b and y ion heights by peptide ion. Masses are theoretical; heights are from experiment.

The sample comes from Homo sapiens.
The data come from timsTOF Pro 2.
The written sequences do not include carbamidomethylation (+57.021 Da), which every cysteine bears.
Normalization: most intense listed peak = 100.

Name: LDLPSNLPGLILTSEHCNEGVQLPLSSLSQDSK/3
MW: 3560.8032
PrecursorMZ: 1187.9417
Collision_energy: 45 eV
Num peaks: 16
342.202 76 b3
526.287 45 b5
640.330 100 b6
753.414 51 b7
764.378 35 y7
851.411 56 y8
907.488 33 b9
930.980 79 b17^2+
1081.033 6 b20^2+
1174.631 37 y11
1215.084 43 y22^2+
1251.139 75 b23^2+
1302.690 46 y12
1405.205 39 y26^2+
1458.780 20 y14
1461.747 71 y27^2+

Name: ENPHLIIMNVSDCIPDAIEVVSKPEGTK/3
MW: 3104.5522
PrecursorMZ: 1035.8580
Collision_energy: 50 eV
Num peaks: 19
531.277 50 y5
531.774 50 b9^2+
591.289 26 b5
704.373 61 b6
735.396 58 y14^2+
746.404 33 y7
817.457 100 b7
818.895 60 b14^2+
845.473 20 y8
944.541 57 y9
1062.540 35 b9
1073.584 41 y10
1131.051 56 b20^2+
1145.059 17 y21^2+
1161.609 15 b10
1201.601 64 y22^2+
1248.641 52 b11
1372.732 15 y13
1469.785 32 y14

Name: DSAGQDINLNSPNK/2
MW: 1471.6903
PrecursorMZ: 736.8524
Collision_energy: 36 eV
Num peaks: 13
358.208 100 y3
445.241 41 y4
459.183 40 b5
559.283 79 y5
574.210 82 b6
687.294 61 b7
786.410 18 y7
899.495 63 y8
1014.521 71 y9
1028.464 37 b10
1115.496 55 b11
1142.580 67 y10
1199.601 60 y11

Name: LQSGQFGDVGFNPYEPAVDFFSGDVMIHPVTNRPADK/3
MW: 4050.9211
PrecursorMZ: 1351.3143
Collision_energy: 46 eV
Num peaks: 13
661.330 34 b6
739.401 100 y13^2+
833.379 39 b8
932.447 28 b9
997.543 72 y9
1016.009 81 y18^2+
1073.523 23 y19^2+
1134.601 27 y10
1207.102 16 y22^2+
1250.580 41 b12
1271.623 58 y23^2+
1401.681 80 y25^2+
1696.306 58 y31^2+

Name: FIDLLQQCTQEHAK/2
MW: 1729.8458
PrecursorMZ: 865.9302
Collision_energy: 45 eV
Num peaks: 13
355.209 30 y3
376.187 87 b3
484.251 12 y4
489.271 85 b4
602.355 19 b5
612.310 27 y5
713.358 59 y6
730.413 18 b6
873.388 47 y7
1001.447 100 y8
1129.505 14 y9
1242.590 11 y10
1355.674 24 y11

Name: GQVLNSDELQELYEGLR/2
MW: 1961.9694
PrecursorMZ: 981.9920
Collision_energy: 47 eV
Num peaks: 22
285.156 10 b3
345.224 70 y3
398.240 29 b4
474.267 53 y4
512.283 32 b5
599.315 38 b6
637.330 94 y5
714.342 21 b7
750.414 74 y6
843.384 33 b8
879.457 44 y7
956.468 5 b9
1007.516 100 y8
1084.527 15 b10
1120.600 72 y9
1213.570 25 b11
1249.642 15 y10
1326.654 19 b12
1364.669 14 y11
1451.701 14 y12
1565.744 36 y13
1678.828 22 y14